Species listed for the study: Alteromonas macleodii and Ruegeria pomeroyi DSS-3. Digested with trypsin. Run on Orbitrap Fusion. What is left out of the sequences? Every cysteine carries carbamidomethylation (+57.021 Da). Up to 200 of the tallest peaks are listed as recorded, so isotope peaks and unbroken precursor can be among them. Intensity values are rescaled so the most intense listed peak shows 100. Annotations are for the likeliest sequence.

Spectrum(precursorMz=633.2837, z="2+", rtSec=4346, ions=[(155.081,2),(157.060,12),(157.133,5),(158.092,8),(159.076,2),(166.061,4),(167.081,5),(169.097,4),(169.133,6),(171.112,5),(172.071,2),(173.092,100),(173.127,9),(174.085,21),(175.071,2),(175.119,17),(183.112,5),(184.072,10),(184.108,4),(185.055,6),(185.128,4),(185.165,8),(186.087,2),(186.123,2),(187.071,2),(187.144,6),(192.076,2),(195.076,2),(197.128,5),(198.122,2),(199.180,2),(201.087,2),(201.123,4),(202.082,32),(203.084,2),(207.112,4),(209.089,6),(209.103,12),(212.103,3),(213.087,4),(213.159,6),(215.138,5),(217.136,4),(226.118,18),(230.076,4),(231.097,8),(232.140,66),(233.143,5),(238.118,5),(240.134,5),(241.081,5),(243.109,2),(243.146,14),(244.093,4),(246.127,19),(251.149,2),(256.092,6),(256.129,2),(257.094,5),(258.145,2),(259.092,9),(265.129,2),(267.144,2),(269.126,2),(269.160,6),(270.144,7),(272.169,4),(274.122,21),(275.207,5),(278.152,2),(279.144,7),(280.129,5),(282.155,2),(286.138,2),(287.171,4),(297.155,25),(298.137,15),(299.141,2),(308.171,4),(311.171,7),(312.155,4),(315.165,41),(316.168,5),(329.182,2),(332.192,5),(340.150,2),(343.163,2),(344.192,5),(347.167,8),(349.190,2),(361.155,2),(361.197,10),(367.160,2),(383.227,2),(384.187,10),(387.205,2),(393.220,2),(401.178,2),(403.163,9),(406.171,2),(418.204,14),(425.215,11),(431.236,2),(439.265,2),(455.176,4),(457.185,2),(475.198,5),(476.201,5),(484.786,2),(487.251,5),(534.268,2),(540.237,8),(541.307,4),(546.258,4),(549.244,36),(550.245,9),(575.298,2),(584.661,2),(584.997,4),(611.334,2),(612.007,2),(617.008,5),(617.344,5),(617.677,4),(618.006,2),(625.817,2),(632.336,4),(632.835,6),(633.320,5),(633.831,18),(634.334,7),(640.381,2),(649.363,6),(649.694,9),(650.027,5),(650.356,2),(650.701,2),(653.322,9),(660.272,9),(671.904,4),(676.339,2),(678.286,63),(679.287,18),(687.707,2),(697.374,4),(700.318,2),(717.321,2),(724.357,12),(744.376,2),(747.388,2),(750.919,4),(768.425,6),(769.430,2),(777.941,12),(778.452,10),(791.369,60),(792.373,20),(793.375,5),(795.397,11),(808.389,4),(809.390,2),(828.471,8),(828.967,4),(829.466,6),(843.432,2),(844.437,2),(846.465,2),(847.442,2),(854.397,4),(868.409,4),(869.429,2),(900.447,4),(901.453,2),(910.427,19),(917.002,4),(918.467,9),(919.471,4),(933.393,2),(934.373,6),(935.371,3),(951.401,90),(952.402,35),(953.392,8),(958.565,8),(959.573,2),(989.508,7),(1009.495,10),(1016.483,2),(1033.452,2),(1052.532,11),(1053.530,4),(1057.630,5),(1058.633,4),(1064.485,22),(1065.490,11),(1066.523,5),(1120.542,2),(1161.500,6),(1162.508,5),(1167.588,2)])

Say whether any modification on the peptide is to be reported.
Negative.

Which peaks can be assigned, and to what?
{"951.40": "y8", "232.14": "y2", "678.29": "y6", "791.37": "y7", "315.17": "b3", "549.24": "y5", "952.40": "y8 13C", "202.08": "b2", "297.16": "b3-H2O", "1064.49": "y9", "274.12": "LC internal", "174.09": "a2", "792.37": "y7 13C", "246.13": "LC-CO internal", "679.29": "y6 13C", "175.12": "y1", "298.14": "b3-NH3", "418.20": "y4", "1065.49": "y9 13C", "184.07": "b2-H2O", "173.13": "SL-CO internal", "403.16": "CIE internal", "550.25": "y5 13C", "660.27": "y6-H2O", "347.17": "y3", "158.09": "y1-NH3", "185.06": "b2-NH3", "934.37": "y8-NH3", "233.14": "y2 13C", "183.11": "SL-H2O internal", "475.20": "b4", "316.17": "b3 13C", "793.38": "y7 13C2", "201.12": "SL internal", "287.17": "a3", "244.09": "ADG internal", "935.37": "y8-NH3 13C", "187.07": "AD internal", "159.08": "AD-CO internal", "457.19": "b4-H2O", "387.21": "LCI internal", "401.18": "y4-NH3", "717.32": "b6", "933.39": "y8-H2O", "361.16": "SLC internal", "299.14": "b3-NH3 13C", "203.08": "MA internal"}

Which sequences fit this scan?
{"NSLCIEMADGR": "99%"}

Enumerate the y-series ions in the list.
y1, y2, y3, y4, y5, y6, y7, y8 and y9.

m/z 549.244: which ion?
The peak at m/z 549.244 is the ion y5, which here means the last 5 residues (MADGR), charge 1+.